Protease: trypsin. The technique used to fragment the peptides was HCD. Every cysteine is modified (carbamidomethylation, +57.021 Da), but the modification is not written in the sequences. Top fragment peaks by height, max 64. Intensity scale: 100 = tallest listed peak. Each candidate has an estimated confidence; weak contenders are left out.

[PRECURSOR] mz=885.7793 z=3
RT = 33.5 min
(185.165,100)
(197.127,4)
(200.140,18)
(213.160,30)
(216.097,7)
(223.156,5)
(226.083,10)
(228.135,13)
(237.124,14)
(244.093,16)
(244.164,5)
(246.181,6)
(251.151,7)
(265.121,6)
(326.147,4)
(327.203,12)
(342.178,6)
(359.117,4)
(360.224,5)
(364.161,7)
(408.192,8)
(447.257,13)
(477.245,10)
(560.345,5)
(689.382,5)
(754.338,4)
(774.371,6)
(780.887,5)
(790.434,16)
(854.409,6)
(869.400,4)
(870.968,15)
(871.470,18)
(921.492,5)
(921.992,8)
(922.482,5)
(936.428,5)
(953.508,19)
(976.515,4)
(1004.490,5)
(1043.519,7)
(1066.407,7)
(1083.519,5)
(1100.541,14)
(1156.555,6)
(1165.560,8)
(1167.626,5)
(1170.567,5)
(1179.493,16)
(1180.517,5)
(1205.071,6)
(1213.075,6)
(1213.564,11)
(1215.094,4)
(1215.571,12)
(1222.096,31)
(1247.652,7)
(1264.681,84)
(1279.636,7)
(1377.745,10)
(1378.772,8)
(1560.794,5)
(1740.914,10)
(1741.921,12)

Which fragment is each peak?
246.181 -> y2, 360.224 -> y3, 447.257 -> y4, 560.345 -> y5, 689.382 -> y6, 790.434 -> y7, 953.508 -> y8, 477.245 -> y8^2+, 1167.626 -> y10, 1264.681 -> y11, 1377.745 -> y12, 1740.914 -> y15, 870.968 -> y15^2+, 921.492 -> y16^2+, 1043.519 -> y18^2+, 1100.541 -> y19^2+, 1222.096 -> y21^2+, 213.160 -> b2, 327.203 -> b3, 1247.652 -> y11-NH3, 1156.555 -> y20-NH3^2+, 1213.075 -> y21-H2O^2+, 1213.564 -> y21-NH3^2+, 185.165 -> a2, 200.140 -> IN-CO internal, 216.097 -> NE-CO internal, 223.156 -> HL-CO internal, 226.083 -> NE-H2O internal, 228.135 -> IN internal, 244.093 -> NE internal, 251.151 -> HL internal, 359.117 -> END internal, 364.161 -> PEH internal, 871.470 -> y15^2+ M+1, 921.992 -> y16^2+ M+1, 1741.921 -> y15 M+1

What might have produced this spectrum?
1) VINENDETPEHLPTIYTELSNVK [secure]

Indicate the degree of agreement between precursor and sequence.
The calculated m/z equals 885.7765; accordingly, the error equals +3.2 ppm.

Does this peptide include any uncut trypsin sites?
Missed sites: 0.

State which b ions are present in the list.
b2 and b3.

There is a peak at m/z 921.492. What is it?
mz=921.492; ion=y16^2+; description=the last 16 residues (TPEHLPTIYTELSNVK), charge 2+